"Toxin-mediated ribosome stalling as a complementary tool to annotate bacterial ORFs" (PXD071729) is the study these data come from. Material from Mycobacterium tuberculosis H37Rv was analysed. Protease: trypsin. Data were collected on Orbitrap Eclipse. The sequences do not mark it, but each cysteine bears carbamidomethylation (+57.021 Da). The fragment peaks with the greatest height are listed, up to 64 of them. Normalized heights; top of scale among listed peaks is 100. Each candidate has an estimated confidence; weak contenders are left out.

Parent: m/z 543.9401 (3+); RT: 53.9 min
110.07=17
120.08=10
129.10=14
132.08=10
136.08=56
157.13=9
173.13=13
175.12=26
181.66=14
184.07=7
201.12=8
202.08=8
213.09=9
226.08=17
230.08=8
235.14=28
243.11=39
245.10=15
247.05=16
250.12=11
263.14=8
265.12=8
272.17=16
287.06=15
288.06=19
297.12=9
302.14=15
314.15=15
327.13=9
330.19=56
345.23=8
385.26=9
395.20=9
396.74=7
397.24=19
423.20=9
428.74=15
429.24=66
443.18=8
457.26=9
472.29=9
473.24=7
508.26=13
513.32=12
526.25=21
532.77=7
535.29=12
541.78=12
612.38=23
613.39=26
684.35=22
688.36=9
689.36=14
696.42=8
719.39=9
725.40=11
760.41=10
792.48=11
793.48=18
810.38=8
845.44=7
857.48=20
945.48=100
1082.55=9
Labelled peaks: 175.12 [y1] | 345.23 [y3] | 719.39 [y7] | 945.48 [y9] | 473.24 [y9++] | 1082.55 [y10] | 541.78 [y10++] | 684.35 [y13++] | 263.14 [b2] | 532.77 [y10-H2O++] | 235.14 [a2] | 302.14 [EAT internal] | 423.20 [SPTH internal] | 110.07 [imm(H)] | 136.08 [imm(Y)]
Likeliest peptide: VYSPTHPEATAMAVR
Conf.: very likely
Modifications: none
Theoretical neutral mass: 1628.7981 Da
Cleavages seen: 6 of 14
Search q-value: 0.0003
Protein: Conserved protein (Rv2052c, O53494)
Residues: 14-28
Neutral mass: 1628.798 Da